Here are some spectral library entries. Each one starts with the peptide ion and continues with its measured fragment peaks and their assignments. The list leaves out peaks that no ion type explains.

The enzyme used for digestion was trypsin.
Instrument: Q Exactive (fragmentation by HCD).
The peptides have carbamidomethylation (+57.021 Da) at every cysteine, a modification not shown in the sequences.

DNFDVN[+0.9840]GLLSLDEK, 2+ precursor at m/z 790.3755
120.081  472 imm. F
129.102  187 y1-H2O
130.086  84 y1-NH3
147.113  165 y1
171.113  59 internal GL
183.113  63 internal LS-H2O
201.123  84 internal LS
202.082  161 a2
212.066  150 b2-H2O
213.050  164 b2-NH3
230.077  999 b2
235.107  60 internal FD-CO
258.145  215 y2-H2O
263.102  164 internal FD
276.155  237 y2
286.139  127 internal N[+0.9840]GL
360.119  131 b3-NH3
371.228  52 internal GLLS
377.145  149 b3
391.182  175 y3
399.224  76 internal N[+0.9840]GLL
475.145  183 b4-NH3
486.255  52 y4-H2O
492.172  237 b4
504.266  148 y4
591.297  372 y5
704.382  188 y6
817.465  71 y7
874.487  204 y8
971.503  66 y9-H2O
989.514  724 y9
1088.591  185 y10
1203.610  164 y11
Assignment confidence: 0.99

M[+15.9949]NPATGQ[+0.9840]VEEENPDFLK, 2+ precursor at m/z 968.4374
141.102  149 internal PA-CO
147.113  140 y1
169.097  218 internal PA
198.087  203 b2-CH4SO
212.103  84 internal NP
213.087  163 internal PD
234.091  51 a2
245.059  195 b2-NH3
252.134  115 internal PAT-H2O
260.197  164 y2
262.085  999 b2
270.145  280 internal PAT
283.140  67 internal NPA
288.119  90 internal TGQ[+0.9840]
295.140  89 b3-CH4SO
327.166  66 internal PATG
342.112  179 b3-NH3
359.138  255 b3
360.157  140 internal PDF
366.177  64 b4-CH4SO
402.180  148 a4
407.265  213 y3
413.149  128 b4-NH3
430.175  259 b4
456.209  223 internal PATGQ[+0.9840]
473.239  59 internal PDFL
513.213  69 b5-H2O
514.195  94 b5-NH3
531.223  105 b5
555.277  116 internal PATGQ[+0.9840]V
619.345  678 y5
717.284  57 b7
733.387  295 y6
828.891  185 y15-H2O++
837.896  356 y15++
862.430  179 y7
959.924  60 prec-NH3++
991.472  237 y8
1102.506  71 y9-H2O
1120.516  447 y9
1219.585  405 y10
1348.627  127 y11
1405.648  676 y12
1488.688  54 y13-H2O
1489.684  59 y13-H2O 13C
1506.696  514 y13
1577.733  170 y14
1657.769  55 y15-NH3
1674.786  430 y15
Assignment confidence: 0.98

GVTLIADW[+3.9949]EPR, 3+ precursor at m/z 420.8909
88.040  188 imm. D
102.055  45 imm. E
129.102  999 a2
157.097  218 b2
157.133  49 internal IA-CO
173.128  77 internal VT-CO
175.119  200 y1
185.128  66 internal IA
187.071  42 internal AD
187.144  539 internal TL-CO
201.123  39 internal VT
215.139  271 internal TL
240.134  98 b3-H2O
255.145  109 y2-NH3
258.144  83 b3
272.171  630 y2
328.224  32 internal TLI
353.217  85 b4-H2O
371.228  50 b4
383.206  31 y3-H2O
401.214  115 y3
466.301  39 b5-H2O
574.261  35 y4-NH3
591.287  123 y4
706.314  103 y5
777.351  218 y6
890.435  143 y7
Assignment confidence: 0.90